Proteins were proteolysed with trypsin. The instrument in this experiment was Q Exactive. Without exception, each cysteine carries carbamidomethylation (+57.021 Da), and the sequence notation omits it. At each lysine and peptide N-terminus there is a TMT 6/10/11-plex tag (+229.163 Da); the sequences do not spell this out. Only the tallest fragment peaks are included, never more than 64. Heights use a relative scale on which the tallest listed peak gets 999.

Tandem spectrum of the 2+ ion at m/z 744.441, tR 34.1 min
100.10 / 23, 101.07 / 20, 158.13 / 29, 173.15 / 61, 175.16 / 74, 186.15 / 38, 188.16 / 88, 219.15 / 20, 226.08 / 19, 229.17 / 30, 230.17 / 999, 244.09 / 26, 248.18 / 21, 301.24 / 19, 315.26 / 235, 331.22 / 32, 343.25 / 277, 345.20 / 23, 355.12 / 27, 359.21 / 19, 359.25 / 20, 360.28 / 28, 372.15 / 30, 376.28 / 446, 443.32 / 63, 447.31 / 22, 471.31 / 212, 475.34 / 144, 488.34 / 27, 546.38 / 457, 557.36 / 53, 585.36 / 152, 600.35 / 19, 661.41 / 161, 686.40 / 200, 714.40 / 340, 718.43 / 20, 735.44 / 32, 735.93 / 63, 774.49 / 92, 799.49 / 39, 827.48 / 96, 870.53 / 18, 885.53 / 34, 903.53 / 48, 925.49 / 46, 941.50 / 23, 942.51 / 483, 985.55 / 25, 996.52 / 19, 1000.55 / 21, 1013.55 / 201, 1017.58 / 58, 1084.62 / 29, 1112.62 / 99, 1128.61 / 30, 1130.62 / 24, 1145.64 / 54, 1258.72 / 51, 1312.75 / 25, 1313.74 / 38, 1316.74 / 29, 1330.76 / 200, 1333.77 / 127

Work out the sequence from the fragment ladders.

Since the precursor at m/z 744.441 has charge 2+, its neutral mass is 1486.867 Da.

y ladder (C-terminus first), start = water + proton (19.018):
y1 376.28: +357.26 = K(+229.16)
y2 475.34: +99.06 = V
y3 546.38: +71.04 = A
y4 661.41: +115.03 = D
y5 774.49: +113.08 = L/I
y6 903.53: +129.04 = E
y7 1017.58: +114.05 = N
y8 1145.64: +128.06 = Q
Subtracting the last y ion from MH+: 342.23 = L/I with the terminal +229.16

b series from the N-terminal end, starting value H+ (1.007):
b1 343.25: +342.24 = L/I with the terminal +229.16
b2 471.31: +128.06 = Q
b3 585.36: +114.05 = N
b4 714.40: +129.04 = E
b5 827.48: +113.08 = L/I
b6 942.51: +115.03 = D
b7 1013.55: +71.04 = A
b8 1112.62: +99.07 = V
(MH+ - H2O) less the final b ion: 357.24 = K(+229.16)

Peptide matched to the spectrum: LQNEIDAVK, computed mass 1486.876 Da. The ladders do not distinguish L from I.

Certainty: 99%
Ion assignments: Imm-Q 101.07, int. NE-H2O 226.08, intact tag 230.17, int. NE 244.09, a1 315.26, b1 343.25, y1-NH3 359.25, int. QNE 372.15, y1 376.28, a2 443.32, b2 471.31, y2 475.34, y3 546.38, a3 557.36, b3 585.36, y4 661.41, a4 686.40, b4 714.40, p-H2O++ 735.44, p-NH3++ 735.93, y5 774.49, a5 799.49, b5 827.48, y6-H2O 885.53, y6 903.53, b6-NH3 925.49, b6 942.51, a7 985.55, b7-NH3 996.52, y7-NH3 1000.55, b7 1013.55, y7 1017.58, a8 1084.62, b8 1112.62, y8-NH3 1128.61, y8 1145.64